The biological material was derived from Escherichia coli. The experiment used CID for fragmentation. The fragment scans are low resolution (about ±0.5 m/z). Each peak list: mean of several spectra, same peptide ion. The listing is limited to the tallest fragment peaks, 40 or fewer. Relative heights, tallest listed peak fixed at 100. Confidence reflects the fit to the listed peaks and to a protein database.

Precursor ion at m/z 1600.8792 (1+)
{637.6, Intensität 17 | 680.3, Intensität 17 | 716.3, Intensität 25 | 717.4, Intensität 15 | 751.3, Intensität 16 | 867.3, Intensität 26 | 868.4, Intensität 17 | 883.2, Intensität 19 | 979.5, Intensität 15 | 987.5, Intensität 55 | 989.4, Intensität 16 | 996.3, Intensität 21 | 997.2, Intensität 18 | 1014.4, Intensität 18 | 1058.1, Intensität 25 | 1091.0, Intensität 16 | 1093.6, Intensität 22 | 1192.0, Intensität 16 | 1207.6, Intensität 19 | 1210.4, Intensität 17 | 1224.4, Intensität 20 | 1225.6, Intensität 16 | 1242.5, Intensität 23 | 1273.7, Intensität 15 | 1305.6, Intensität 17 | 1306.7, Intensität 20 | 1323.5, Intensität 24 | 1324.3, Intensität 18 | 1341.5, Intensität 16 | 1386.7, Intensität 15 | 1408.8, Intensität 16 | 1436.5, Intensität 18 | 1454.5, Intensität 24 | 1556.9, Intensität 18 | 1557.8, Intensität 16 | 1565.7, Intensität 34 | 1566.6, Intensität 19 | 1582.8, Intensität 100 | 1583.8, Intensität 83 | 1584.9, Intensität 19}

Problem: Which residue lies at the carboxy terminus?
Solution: It is lysine (K).

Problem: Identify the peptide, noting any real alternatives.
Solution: LTLNGDTAVELDVLK (99%)

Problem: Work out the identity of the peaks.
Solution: 716.3 y6, 987.5 y9, 1273.7 y12, 1386.7 y13, 1014.4 b10, 1242.5 b12, 1341.5 b13, 867.3 b9-H2O, 1323.5 b13-H2O, 1582.8 p-H2O, 717.4 y6 M+1, 1324.3 b13-H2O M+1

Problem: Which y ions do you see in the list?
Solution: y6, y9, y12 and y13.

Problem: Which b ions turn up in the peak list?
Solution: b10, b12 and b13.

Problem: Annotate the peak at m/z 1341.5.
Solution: m/z 1341.5 represents b13, namely the first 13 residues (LTLNGDTAVELDV), charge 1+.